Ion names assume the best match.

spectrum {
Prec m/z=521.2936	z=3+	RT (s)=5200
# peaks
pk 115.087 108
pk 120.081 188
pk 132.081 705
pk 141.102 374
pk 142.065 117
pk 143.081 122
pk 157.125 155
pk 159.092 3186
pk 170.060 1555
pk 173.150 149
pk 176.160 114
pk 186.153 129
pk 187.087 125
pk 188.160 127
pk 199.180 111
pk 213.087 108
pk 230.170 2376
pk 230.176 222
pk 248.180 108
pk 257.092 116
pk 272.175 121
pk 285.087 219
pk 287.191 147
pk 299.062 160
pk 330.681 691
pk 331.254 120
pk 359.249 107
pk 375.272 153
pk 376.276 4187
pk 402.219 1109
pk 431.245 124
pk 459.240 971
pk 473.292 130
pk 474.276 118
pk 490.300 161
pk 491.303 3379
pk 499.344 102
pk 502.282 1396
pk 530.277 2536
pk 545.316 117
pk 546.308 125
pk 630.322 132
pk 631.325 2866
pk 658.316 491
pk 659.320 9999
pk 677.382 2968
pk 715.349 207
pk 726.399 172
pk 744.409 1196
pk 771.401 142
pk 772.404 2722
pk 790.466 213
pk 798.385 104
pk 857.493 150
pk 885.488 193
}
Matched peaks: 159.092 W immonium | 230.170 whole tag | 287.191 b_1 | 330.681 y_3-NH3²⁺ | 359.249 y_1-NH3 | 376.276 y_1 | 402.219 b_2 | 431.245 a_3 | 459.240 b_3 | 473.292 y_2-H2O | 474.276 y_2-NH3 | 491.303 y_2 | 502.282 a_4 | 530.277 b_4 | 631.325 a_5 | 659.320 b_5 | 677.382 y_3 | 744.409 a_6 | 772.404 b_6 | 790.466 y_4 | 857.493 a_7 | 885.488 b_7
Best match: (tmt)-GDGAELIWDK(tmt)
ID confidence: 99%
Competing matches: none in contention
PTMs: a TMT 6/10/11-plex tag on the N-terminus and a TMT 6/10/11-plex tag on K10
Error: +2.3 ppm
Intensity explained: 85%
Species: Homo sapiens
Residues whose order the peaks leave open: none

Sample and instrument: The sample derives from Homo sapiens. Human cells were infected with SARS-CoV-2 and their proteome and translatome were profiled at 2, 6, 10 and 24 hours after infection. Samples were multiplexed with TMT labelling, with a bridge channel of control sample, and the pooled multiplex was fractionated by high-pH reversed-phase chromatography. Sample details: run type: fraction series; material: cells; fraction: 3. Cleaved with trypsin. The spectra come from Q Exactive HF, and fragmentation was by HCD.